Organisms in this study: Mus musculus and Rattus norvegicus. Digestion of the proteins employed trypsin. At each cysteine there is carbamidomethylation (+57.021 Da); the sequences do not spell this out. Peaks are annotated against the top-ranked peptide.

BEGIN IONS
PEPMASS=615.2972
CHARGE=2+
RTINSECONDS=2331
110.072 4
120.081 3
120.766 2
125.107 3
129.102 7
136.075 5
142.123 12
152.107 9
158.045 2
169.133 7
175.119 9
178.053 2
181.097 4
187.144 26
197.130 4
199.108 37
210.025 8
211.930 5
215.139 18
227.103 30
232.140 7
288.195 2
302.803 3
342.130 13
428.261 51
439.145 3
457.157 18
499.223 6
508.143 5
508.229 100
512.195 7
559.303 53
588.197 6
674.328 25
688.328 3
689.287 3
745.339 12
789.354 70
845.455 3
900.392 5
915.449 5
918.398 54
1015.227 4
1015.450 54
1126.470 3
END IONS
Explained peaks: 175.119 -> y1 +R, 232.140 -> y2 +G, 428.261 -> y4 +PV, 559.303 -> y5 +M, 674.328 -> y6 +D, 789.354 -> y7 +D, 918.398 -> y8 +E, 1015.450 -> y9 +P, 508.229 -> y9 2+, 215.139 -> b2 +LT, 900.392 -> y8-H2O, 499.223 -> y9-H2O 2+, 197.130 -> b2-H2O, 187.144 -> a2, 181.097 -> TP-H2O internal, 199.108 -> TP internal, 227.103 -> PE internal, 342.130 -> PED internal, 457.157 -> PEDD internal, 588.197 -> PEDDM internal
Shortlist:
* LTPEDDMPVGR: 99%
Modifications: none; Calculated monoisotopic mass: 1228.5758 Da; Precursor mass error: +3.3 ppm; Explained intensity: 83%; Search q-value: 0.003; Measured neutral mass: 1228.580 Da; Order not shown by the fragments: L1-T2, P8-V9